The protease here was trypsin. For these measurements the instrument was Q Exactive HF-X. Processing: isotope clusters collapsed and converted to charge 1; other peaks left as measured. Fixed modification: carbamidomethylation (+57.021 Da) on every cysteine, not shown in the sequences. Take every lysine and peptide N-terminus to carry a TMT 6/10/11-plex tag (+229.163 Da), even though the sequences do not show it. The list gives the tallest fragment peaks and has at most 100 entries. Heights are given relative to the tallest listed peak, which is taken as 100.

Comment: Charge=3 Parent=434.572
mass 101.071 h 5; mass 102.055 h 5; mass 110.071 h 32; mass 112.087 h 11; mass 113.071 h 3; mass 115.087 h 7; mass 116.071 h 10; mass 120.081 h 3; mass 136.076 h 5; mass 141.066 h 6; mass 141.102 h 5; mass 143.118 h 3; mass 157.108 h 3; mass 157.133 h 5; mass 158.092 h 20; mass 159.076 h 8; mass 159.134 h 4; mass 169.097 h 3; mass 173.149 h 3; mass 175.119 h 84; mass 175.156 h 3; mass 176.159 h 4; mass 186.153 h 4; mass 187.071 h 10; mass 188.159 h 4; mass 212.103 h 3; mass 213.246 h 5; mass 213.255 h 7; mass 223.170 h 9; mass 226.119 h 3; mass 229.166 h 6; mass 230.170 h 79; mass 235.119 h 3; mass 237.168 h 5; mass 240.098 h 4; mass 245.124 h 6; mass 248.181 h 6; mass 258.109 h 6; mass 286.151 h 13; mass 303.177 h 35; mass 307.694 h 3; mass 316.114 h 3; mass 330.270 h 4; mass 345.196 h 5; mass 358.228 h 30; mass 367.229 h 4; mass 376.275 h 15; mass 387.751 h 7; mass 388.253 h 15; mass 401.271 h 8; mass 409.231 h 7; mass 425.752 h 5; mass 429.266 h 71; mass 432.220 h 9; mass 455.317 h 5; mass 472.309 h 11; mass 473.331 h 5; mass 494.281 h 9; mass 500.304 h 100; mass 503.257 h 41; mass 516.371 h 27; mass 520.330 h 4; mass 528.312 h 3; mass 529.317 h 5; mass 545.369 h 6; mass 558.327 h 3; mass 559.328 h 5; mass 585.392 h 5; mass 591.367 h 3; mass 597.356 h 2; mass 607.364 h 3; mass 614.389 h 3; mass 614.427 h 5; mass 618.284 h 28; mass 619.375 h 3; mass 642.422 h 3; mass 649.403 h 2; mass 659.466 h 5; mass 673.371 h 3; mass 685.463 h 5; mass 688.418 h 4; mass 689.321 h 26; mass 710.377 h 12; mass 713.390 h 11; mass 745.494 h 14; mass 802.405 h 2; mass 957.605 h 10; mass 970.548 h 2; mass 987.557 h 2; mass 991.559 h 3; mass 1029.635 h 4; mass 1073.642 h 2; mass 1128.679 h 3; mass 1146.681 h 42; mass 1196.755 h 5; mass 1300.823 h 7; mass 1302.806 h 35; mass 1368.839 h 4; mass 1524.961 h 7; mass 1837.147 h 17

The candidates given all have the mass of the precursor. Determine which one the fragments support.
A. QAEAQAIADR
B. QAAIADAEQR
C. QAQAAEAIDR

B, namely QAAIADAEQR. Matched b and y ions: 4 for A, 10 for B and 3 for C.

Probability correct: 0.99
Peaks accounted for: 175.119 -> y1, 303.177 -> y2, 432.220 -> y3, 503.257 -> y4, 618.284 -> y5, 689.321 -> y6, 802.405 -> y7, 358.228 -> b1, 429.266 -> b2, 500.304 -> b3, 157.108 -> y1-H2O, 158.092 -> y1-NH3, 286.151 -> y2-NH3, 401.271 -> a2, 472.309 -> a3, 159.076 -> int AD-CO, 187.071 -> int AD, 240.098 -> int EQ-H2O, 258.109 -> int EQ, 316.114 -> int DAE, 101.071 -> immonium Q, 102.055 -> immonium E, 112.087 -> immonium R-NH3, 230.170 -> cleaved tag